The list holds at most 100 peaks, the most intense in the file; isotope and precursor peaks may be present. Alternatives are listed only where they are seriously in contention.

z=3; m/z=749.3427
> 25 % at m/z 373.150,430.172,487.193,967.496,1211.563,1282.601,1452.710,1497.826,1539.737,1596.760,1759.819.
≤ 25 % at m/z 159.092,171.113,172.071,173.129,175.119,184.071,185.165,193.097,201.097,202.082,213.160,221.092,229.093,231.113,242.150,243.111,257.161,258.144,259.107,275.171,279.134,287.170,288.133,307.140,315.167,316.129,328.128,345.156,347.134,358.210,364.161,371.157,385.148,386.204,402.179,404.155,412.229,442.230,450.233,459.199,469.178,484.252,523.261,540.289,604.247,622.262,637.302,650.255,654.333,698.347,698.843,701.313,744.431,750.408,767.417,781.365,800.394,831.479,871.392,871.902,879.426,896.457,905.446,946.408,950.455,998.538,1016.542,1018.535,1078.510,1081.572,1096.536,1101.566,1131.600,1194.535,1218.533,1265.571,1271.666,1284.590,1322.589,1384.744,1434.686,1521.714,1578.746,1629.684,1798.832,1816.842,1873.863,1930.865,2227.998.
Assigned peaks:
mz,ion
275.171,y(2) +QK
412.229,y(3) +H
540.289,y(4) +Q
654.333,y(5) +N
767.417,y(6) +L
896.457,y(7) +E
967.496,y(8) +A
484.252,y(8)^2
1096.536,y(9) +E
1211.563,y(10) +D
1282.601,y(11) +A
698.347,y(12)^2 +L
1452.710,y(13) +G
1539.737,y(14) +S
1596.760,y(15) +G
1759.819,y(16) +Y
1816.842,y(17) +G
1873.863,y(18) +G
259.107,b(2) +(pyro)-QF
316.129,b(3) +G
373.150,b(4) +G
430.172,b(5) +G
487.193,b(6) +G
650.255,b(7) +Y
257.161,y(2)-H2O
258.144,y(2)-NH3
523.261,y(4)-NH3
637.302,y(5)-NH3
879.426,y(7)-NH3
1194.535,y(10)-NH3
1265.571,y(11)-NH3
1434.686,y(13)-H2O
1521.714,y(14)-H2O
1578.746,y(15)-H2O
1798.832,y(17)-H2O
469.178,b(6)-H2O
946.408,b(11)-H2O
231.113,a(2)
288.133,a(3)
345.156,a(4)
402.179,a(5)
459.199,a(6)
622.262,a(7)
171.113,internal-GL
172.071,internal-GGG
184.071,internal-GSG-H2O
193.097,internal-GY-CO
202.082,internal-GSG
221.092,internal-GY
229.093,internal-GGGG
242.150,internal-GLA
315.167,internal-GSGL
698.843,y(12)^2 M+1
Proposed sequence: (pyro)-QFGGGGYGSGLADEAELNQHQK, probability 0.99
Modified residues: cyclisation to pyroglutamate on the N-terminus | Theoretical neutral mass: 2245.0036 Da | Explained intensity: 76% | Bond coverage: 19 of 21 | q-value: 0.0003 | Protein: SH3 domain-containing protein 2 (SH3P2, Q8VWF1) | Protein positions: 25-46 | Species: Arabidopsis thaliana | Neutral mass: 2245.006 Da | Residues the ladder does not order: Q1-F2, Q21-K22

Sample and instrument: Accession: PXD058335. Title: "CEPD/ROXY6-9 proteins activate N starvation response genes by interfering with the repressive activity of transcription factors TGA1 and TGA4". Species sampled: Arabidopsis thaliana. Recorded for this sample: strain: Col-0; material: root; treatment: biotin 150 µM, 1 h; extract: streptavidin pull-down of biotinylated proteins. Proteins were subjected to digestion with trypsin. Instrument used: Q Exactive HF. Fragments with a clear isotope pattern were recalculated as singly charged ions.